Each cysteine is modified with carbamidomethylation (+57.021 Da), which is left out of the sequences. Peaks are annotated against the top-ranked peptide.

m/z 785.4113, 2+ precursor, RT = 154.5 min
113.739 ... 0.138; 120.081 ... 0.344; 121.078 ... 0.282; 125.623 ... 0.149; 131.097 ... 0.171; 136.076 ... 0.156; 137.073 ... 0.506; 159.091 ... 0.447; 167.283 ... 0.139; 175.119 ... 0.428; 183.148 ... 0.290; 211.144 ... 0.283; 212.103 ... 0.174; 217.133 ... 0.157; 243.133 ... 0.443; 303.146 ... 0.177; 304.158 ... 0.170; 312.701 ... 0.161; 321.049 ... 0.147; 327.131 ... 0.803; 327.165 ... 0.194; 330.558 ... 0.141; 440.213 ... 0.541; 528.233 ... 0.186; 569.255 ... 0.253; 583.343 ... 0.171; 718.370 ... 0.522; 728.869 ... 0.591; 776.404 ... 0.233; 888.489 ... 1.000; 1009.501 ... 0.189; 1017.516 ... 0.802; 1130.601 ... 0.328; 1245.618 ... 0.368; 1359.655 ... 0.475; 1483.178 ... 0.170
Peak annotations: 175.119 is y1, 183.148 is a2, 211.144 is b2, 212.103 is int. PN, 243.133 is int. LE, 304.158 is y2, 327.131 is int. PND, 440.213 is b4, 569.255 is int. PNDLE, 718.370 is y6, 728.869 is y13 2+, 776.404 is prec-H2O 2+, 888.489 is y8, 1017.516 is y9, 1130.601 is y10, 1245.618 is y11, 1359.655 is y12
Proposed sequence: LPNDLEGLEATIER, probability 99%
Theoretical neutral mass: 1568.8046 Da; Mass error: +2.2 ppm; Matched intensity: 66%; Backbone bonds with an ion: 9 of 13; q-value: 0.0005; Precursor neutral mass: 1568.808 Da

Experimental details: The sample originates from Physcomitrium patens. Experimental condition: material: protonema; treatment: low light; mixed genotypes: wild type background (plastid roGFP2 sensor line) and gr1 knockout. Peptides were generated by digestion with trypsin. Acquisition: HCD on Q Exactive.